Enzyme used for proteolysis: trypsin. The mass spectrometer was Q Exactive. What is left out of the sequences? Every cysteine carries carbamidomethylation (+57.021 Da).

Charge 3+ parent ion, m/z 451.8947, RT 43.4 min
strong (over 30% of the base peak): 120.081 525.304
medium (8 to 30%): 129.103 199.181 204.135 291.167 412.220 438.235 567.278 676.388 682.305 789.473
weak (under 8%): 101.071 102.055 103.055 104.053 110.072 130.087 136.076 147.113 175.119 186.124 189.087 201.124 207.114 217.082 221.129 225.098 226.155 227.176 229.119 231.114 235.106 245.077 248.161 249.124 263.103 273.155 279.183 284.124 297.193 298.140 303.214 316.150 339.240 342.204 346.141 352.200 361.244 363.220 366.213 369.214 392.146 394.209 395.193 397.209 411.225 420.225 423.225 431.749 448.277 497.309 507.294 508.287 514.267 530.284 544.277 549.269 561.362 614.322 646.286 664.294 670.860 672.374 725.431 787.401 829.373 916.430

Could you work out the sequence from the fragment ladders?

At charge 3+, a precursor m/z of 451.8947 gives a neutral mass of 1352.662 Da.

The y series goes from the C-terminus, and its starting value is water plus a proton (19.018):
y1 147.113: +128.095 = K
y2 204.135: +57.022 = G
y3 291.167: +87.032 = S
y4 438.235: +147.068 = F
y5 567.278: +129.043 = E
y6 682.305: +115.027 = D
y7 829.373: +147.068 = F
Beyond the last y ion, up to the whole peptide (MH+): 524.30 = an unread stretch

Here is the b series, read from the N-terminus and starting from a proton (1.007):
b2 226.155: +225.148 = a gap that could be K + P
b3 297.193: +71.038 = A
b4 412.220: +115.027 = D
b5 525.304: +113.084 = L/I
b6 672.374: +147.070 = F
b7 787.401: +115.027 = D

From these steps alone: <225.148>ADLFDEFSGK. L stands for leucine or isoleucine, which have the same mass.

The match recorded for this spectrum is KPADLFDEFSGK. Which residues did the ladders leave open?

The gap of 225.148 is KP, calculated 225.148.
Calculated mass 1352.661 Da; observed 1352.662 Da.

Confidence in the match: 99%
Assignments:
| m/z | ion |
|---|---|
| 120.08 | immonium F |
| 525.30 | b(5) |
| 682.31 | y(6) |
| 291.17 | y(3) |
| 438.24 | y(4) |
| 204.14 | y(2) |
| 412.22 | b(4) |
| 567.28 | y(5) |
| 129.10 | y(1)-H2O |
| 284.12 | int PAD |
| 397.21 | int PADL |
| 245.08 | int DE |
| 102.06 | immonium E |
| 217.08 | int DE-CO |
| 549.27 | y(5)-H2O |
| 147.11 | y(1) |
| 787.40 | b(7) |
| 672.37 | b(6) |
| 263.10 | int FD |
| 664.29 | y(6)-H2O |
| 497.31 | a(5) |
| 130.09 | y(1)-NH3 |
| 186.12 | y(2)-H2O |
| 829.37 | y(7) |
| 226.16 | b(2) |
| 507.29 | b(5)-H2O |
| 201.12 | int DL-CO |
| 297.19 | b(3) |
| 392.15 | int FDE |
| 235.11 | int FS |
| 229.12 | int DL |
| 279.18 | b(3)-H2O |
| 395.19 | b(4)-NH3 |
| 420.23 | y(4)-H2O |
| 273.16 | y(3)-H2O |
| 544.28 | int PADLF |
| 207.11 | int FS-CO |